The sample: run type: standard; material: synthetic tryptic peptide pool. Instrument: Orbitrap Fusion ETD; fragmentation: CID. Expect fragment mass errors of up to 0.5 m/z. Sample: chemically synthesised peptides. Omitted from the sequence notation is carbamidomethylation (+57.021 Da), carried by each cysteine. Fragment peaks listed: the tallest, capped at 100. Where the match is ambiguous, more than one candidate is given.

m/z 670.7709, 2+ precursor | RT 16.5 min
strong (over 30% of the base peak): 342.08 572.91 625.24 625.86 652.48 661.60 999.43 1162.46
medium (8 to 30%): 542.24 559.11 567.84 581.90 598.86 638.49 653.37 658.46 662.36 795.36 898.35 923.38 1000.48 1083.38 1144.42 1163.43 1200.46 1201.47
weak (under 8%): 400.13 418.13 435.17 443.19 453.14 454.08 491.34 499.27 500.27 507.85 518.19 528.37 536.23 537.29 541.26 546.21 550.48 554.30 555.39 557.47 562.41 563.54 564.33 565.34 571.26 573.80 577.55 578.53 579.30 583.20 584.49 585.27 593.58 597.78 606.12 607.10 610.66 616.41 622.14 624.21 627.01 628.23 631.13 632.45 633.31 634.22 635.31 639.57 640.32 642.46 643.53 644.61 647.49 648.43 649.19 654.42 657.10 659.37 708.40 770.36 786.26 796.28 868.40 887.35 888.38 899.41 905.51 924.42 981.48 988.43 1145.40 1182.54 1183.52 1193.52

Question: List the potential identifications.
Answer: GSLCQSHQTYC - 99%

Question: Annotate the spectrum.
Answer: 342.08 is y2; 400.13 is b4-H2O; 418.13 is b4; 443.19 is y3; 542.24 is y8(2+); 546.21 is b5; 571.26 is y4; 581.90 is b10(2+); 598.86 is y9(2+); 661.60 is parent-H2O(2+); 770.36 is b7; 795.36 is y6; 796.28 is y6 iso1; 898.35 is b8; 899.41 is b8 iso1; 923.38 is y7; 924.42 is y7 iso1; 981.48 is b9-H2O; 999.43 is b9; 1000.48 is b9 iso1; 1083.38 is y8; 1144.42 is b10-H2O; 1162.46 is b10; 1163.43 is b10 iso1

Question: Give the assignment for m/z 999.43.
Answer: The annotation at m/z 999.43 is b9, which stands for the first 9 residues (GSLCQSHQT), charge 1+.

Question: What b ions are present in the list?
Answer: b4, b5, b7, b8, b9 and b10.

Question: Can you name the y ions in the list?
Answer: y2, y3, y4, y6, y7, y8 and y9.